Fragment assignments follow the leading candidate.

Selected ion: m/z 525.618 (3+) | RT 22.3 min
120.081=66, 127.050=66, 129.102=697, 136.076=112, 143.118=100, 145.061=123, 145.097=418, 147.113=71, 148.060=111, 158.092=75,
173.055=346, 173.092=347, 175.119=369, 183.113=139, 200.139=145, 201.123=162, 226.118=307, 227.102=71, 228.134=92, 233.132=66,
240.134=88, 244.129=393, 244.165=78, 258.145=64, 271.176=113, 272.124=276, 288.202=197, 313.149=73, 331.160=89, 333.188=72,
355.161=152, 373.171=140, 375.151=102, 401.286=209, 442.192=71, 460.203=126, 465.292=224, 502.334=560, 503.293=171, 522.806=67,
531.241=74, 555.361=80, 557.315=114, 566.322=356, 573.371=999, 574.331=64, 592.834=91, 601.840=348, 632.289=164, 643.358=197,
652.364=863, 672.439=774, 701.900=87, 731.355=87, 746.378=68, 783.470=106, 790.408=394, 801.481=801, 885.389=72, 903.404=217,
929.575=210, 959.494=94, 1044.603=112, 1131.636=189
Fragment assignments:
y1: 175.12
y2: 288.20
y3: 401.29
y4: 502.33
y5: 573.37
y6: 672.44
y7: 801.48
y8: 929.58
y8²⁺: 465.29
y9: 1044.60
y9²⁺: 522.81
y10: 1131.64
y10²⁺: 566.32
y11²⁺: 601.84
y12²⁺: 652.36
y13²⁺: 701.90
b2: 173.06
b3: 272.12
b4: 373.17
b6: 531.24
b9: 903.40
y1-NH3: 158.09
y2-NH3: 271.18
y5-H2O: 555.36
y7-H2O: 783.47
y10-H2O²⁺: 557.32
y11-H2O²⁺: 592.83
y12-H2O²⁺: 643.36
b4-H2O: 355.16
b9-H2O: 885.39
a2: 145.06
a3: 244.13
TA-CO internal: 145.10
TA internal: 173.09
VT-H2O internal: 183.11
VT internal: 201.12
KE-H2O internal: 240.13
KE internal: 258.15
SDK-H2O internal: 313.15
SDK internal: 331.16
TASD internal: 375.15
SDKE internal: 460.20
Ranked matches: {"DGVTASDKEVATLLR": 0.99}
Modified residues: none
Monoisotopic mass: 1573.8312 Da
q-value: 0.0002
Observed mass: 1573.832 Da
Order taken from the database: D1-G2

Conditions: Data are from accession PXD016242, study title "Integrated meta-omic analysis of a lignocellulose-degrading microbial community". Sample details: organism: SEM1b microbial consortium (Ruminiclostridium thermocellum, Coprothermobacter proteolyticus, Methanothermobacter thermautotrophicus and others); material: cells from culture; medium: spruce cellulose medium; time: 13 h. The peptides come from proteins digested with trypsin. For these measurements the instrument was Q Exactive and fragmentation was done by HCD.